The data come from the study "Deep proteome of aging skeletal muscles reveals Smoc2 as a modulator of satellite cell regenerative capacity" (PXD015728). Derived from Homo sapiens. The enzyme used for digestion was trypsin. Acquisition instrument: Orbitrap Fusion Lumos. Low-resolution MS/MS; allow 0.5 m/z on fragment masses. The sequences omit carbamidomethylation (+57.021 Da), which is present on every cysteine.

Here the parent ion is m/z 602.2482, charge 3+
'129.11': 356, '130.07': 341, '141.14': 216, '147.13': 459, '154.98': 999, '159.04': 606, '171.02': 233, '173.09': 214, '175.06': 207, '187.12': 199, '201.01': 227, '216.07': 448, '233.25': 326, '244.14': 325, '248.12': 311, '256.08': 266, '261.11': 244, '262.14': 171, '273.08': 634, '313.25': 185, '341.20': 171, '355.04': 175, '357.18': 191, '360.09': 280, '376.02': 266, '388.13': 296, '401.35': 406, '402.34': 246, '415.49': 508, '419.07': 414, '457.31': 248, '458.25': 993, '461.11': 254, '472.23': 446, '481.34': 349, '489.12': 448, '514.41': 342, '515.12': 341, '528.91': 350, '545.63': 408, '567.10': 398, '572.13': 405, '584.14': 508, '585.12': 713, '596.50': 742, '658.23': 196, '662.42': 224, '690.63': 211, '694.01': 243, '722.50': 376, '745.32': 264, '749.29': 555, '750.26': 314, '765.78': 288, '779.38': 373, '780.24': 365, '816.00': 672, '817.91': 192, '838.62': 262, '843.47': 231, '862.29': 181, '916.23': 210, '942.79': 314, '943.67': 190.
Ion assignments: y1 175.06; y6 749.29; y7^2 419.07; y13^2 779.38; b2 248.12; b3 376.02; b9^2 528.91; b14^2 816.00; y10^2 or b10^2 585.12; prec-H2O^3 596.50; y6 iso1 750.26
Top candidate: SCQMEFGESIMSENR
How sure: fairly confident, 90%
Alternatives: none
Mods: only the fixed ones
Precursor error: +0.1 ppm
Intensity explained: 22%
Cleavages seen: 5 of 14
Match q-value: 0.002
Source protein: Dual specificity protein phosphatase 16 (DUSP16, Q9BY84)
Protein positions: 627-641
Order taken from the database: S1-C2, M4-E8, I10-N14